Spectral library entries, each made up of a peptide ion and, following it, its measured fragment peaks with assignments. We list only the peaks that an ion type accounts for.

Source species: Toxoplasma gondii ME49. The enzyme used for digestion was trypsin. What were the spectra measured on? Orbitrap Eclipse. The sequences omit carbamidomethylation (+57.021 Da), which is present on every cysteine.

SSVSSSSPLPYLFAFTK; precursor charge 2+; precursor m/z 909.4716
"120.081","318" immonium F
"129.103","131" y1-H2O
"136.076","203" immonium Y
"147.113","140" y1
"256.130","354" b3-H2O
"274.141","137" b3
"343.157","132" b4-H2O
"361.173","116" b4
"466.270","155" y4
"592.312","132" int. PYLFA
"613.334","300" y5
"929.472","132" b10
"986.537","884" y8
"1099.626","138" y9
"1196.674","999" y10
"1283.711","410" y11
"1370.735","270" y12
"1457.761","168" y13
"1544.804","268" y14
Confidence: 0.99

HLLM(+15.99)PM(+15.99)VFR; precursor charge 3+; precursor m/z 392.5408
"86.096","382" immonium L/I
"110.071","730" immonium H
"120.081","999" immonium F
"158.092","69" y1-NH3
"175.119","316" y1
"199.181","127" int. LL-CO
"223.156","310" a2
"227.176","75" int. LL
"251.150","578" b2
"256.140","163" b4++
"301.177","170" y5-CH4SO++
"305.161","141" y2-NH3
"322.188","219" y2
"333.172","76" y5++
"346.225","630" b3-H2O
"364.236","752" b3
"421.257","491" y3
"447.272","169" b4-CH4SO
"504.295","384" y4-CH4SO
"511.272","498" b4
"568.296","79" y4
"601.348","748" y5-CH4SO
"665.346","104" y5
Confidence: 0.99

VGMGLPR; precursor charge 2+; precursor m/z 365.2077
"70.065","229" immonium P
"72.080","760" immonium V
"86.096","659" immonium L/I
"104.052","243" immonium M
"112.087","25" immonium R-NH3
"129.101","138" a2
"129.112","33" immonium R
"157.097","114" b2
"158.092","45" y1-NH3
"175.119","152" y1
"246.090","56" int. GMG
"255.145","367" y2-NH3
"272.171","128" y2
"368.230","29" y3-NH3
"385.257","30" y3
"442.277","488" y4
"573.317","291" y5
"630.339","999" y6
Confidence: 0.99